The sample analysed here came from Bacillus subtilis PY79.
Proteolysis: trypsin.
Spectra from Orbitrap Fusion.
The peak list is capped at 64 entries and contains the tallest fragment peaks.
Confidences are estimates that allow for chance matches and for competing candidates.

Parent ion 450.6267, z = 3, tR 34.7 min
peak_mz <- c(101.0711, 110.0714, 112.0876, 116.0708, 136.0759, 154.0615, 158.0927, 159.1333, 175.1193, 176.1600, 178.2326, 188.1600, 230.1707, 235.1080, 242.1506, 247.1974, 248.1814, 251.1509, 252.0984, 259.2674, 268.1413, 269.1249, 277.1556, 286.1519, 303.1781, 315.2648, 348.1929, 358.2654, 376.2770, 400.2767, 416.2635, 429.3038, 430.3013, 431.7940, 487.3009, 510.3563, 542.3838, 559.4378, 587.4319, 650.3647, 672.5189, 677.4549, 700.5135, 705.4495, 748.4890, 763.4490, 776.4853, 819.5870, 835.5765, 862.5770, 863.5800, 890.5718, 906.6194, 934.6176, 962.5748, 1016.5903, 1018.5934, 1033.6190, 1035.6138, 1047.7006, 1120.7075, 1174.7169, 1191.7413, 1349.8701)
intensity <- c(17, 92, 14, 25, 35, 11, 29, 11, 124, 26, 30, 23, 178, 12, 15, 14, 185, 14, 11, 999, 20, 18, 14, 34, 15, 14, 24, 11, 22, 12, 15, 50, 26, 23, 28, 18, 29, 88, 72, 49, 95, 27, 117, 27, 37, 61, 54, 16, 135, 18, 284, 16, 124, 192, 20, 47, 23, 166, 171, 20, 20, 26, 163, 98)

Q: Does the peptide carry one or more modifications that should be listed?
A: Yes. Modification list: a TMT 6/10/11-plex tag on the N-terminus and a TMT 6/10/11-plex tag on K1.

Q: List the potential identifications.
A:
#1 (+229.16)-K(+229.16)IYAIQR, 0.99

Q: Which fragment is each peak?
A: imm Q 101.0711, imm R-NH3 112.0876, imm Y 136.0759, y1-NH3+ 158.0927, y1+ 175.1193, whole tag 230.1707, y2-NH3+ 286.1519, y2+ 303.1781, int(IYA) 348.1929, y3+ 416.2635, y4+ 487.3009, a1+ 559.4378, b1+ 587.4319, y5+ 650.3647, a2+ 672.5189, b2+ 700.5135, y6+ 763.4490, a3+ 835.5765, b3+ 863.5800, a4+ 906.6194, b4+ 934.6176, b5+ 1047.7006, precursor+ 1349.8701

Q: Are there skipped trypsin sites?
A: Yes; the enzyme missed 1, after K1.

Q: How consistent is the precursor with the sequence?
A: Theoretical m/z 450.6272; mass error -1.0 ppm.

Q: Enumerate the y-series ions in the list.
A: y1, y2, y3, y4, y5 and y6.